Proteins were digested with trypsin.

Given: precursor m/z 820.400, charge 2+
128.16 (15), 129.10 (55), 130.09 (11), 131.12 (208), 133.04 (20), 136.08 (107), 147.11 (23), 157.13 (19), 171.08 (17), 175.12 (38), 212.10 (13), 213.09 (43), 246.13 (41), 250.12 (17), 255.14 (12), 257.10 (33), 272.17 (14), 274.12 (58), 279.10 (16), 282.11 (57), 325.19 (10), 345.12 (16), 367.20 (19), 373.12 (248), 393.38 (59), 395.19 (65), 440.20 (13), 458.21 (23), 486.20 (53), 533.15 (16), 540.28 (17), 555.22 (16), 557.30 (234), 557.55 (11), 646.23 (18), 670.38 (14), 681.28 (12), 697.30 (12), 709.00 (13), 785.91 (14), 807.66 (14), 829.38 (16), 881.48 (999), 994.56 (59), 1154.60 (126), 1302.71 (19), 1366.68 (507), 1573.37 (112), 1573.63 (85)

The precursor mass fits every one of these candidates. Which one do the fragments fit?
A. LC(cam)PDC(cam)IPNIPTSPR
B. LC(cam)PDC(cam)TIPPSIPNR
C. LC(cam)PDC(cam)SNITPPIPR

Chosen: A (LC(cam)PDC(cam)IPNIPTSPR).

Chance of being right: 0.99
Peak identities: imm(C(cam)) (133.04), y(1) (175.12), internal-PN (212.10), internal-PD (213.09), a(2) (246.13), y(2)-NH3 (255.14), y(2) (272.17), b(2) (274.12), internal-IPN (325.19), internal-C(cam)PD (373.12), a(4) (458.21), b(4) (486.20), internal-C(cam)PDC(cam) (533.15), y(5)-NH3 (540.28), y(5) (557.30), b(5) (646.23), y(6) (670.38), internal-PDC(cam)IPN (697.30), y(8) (881.48), y(9) (994.56), y(10) (1154.60), y(12) (1366.68)